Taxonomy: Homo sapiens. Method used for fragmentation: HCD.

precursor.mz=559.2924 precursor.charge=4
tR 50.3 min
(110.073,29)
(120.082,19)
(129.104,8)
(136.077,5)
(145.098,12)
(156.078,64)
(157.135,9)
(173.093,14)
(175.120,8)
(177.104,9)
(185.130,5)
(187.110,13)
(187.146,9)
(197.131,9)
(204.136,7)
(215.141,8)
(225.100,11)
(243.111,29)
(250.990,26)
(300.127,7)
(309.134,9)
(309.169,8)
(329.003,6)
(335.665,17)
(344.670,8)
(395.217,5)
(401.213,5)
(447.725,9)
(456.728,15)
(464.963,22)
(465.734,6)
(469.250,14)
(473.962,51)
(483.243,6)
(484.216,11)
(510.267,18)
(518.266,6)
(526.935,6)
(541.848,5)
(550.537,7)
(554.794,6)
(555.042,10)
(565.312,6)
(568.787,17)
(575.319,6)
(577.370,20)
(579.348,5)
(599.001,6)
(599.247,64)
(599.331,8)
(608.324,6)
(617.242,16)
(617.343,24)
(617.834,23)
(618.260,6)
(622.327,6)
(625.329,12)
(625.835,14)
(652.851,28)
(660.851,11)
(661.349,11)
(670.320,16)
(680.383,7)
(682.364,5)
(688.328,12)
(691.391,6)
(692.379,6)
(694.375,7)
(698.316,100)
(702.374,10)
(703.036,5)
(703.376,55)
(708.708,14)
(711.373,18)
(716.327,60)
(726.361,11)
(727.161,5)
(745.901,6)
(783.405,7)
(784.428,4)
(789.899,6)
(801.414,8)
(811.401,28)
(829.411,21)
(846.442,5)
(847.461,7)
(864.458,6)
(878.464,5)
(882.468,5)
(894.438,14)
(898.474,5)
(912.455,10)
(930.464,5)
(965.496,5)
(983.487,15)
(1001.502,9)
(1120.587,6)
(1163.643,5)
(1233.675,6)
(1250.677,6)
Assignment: Q[Deamidated]TDRDVITALTHRPWSLSH
Certainty: 0.99
Mods: deamidation on Q1; Elemental formula: C97H152N30O31; Monoisotopic mass: 2233.1240 Da; Precursor mass error: +7.4 ppm; Precursor neutral mass: 2233.140 Da
Assigned peaks: 110.07 is immonium H, 145.10 is internal-TA-CO, 156.08 is y1, 157.14 is internal-AL-CO, 173.09 is internal-TA, 185.13 is internal-AL, 187.15 is internal-IT-CO, 197.13 is internal-IT-H2O, 215.14 is internal-IT, 225.10 is y2-H2O, 243.11 is y2, 300.13 is b5-H2O²⁺, 309.13 is b5²⁺, 395.22 is internal-THR, 456.73 is b8-H2O²⁺, 465.73 is b8²⁺, 469.25 is y12³⁺, 484.22 is b4-H2O, 510.27 is y8²⁺, 554.79 is p-H2O⁴⁺, 555.04 is p-NH3⁴⁺, 599.25 is b5-H2O, 608.32 is b11²⁺, 617.34 is y10²⁺, 652.85 is y11²⁺, 688.33 is a6, 694.38 is y12-H2O²⁺, 698.32 is b6-H2O, 702.37 is y18³⁺, 703.38 is y12²⁺, 716.33 is b6, 726.36 is y6, 745.90 is b13-H2O²⁺, 801.41 is a7, 811.40 is b7-H2O, 829.41 is b7, 864.46 is y7-H2O, 882.47 is y7, 912.46 is b8-H2O, 930.46 is b8, 983.49 is b9-H2O, 1001.50 is b9, 1120.59 is y9, 1233.68 is y10